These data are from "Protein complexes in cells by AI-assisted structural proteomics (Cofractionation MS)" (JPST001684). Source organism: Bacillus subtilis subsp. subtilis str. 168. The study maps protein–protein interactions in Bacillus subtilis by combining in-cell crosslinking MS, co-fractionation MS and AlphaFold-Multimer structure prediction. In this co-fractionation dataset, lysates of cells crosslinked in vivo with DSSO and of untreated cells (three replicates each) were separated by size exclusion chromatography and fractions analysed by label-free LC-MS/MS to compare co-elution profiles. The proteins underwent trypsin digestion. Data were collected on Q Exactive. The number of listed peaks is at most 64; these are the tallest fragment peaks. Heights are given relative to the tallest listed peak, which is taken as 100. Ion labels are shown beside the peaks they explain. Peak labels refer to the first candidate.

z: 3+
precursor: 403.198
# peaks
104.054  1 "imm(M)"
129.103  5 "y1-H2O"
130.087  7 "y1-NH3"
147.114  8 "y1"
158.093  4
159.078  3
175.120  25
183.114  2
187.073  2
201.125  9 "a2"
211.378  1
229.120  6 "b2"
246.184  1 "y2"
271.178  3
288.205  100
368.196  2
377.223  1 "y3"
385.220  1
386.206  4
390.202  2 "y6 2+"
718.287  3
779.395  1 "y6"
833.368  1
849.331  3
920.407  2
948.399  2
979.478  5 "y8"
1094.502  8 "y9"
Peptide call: LDAEMRDMVK
Estimated confidence: near certain, 99%
Theoretical neutral mass: 1206.5737 Da
Explained intensity: 26%
From protein: Peptide chain release factor 1 (prfA, P45872)
Position in protein: 69-78
Protein's organism: Bacillus subtilis
Neutral mass: 1206.572 Da
Residues whose order the peaks leave open: A3-E4, M5-D7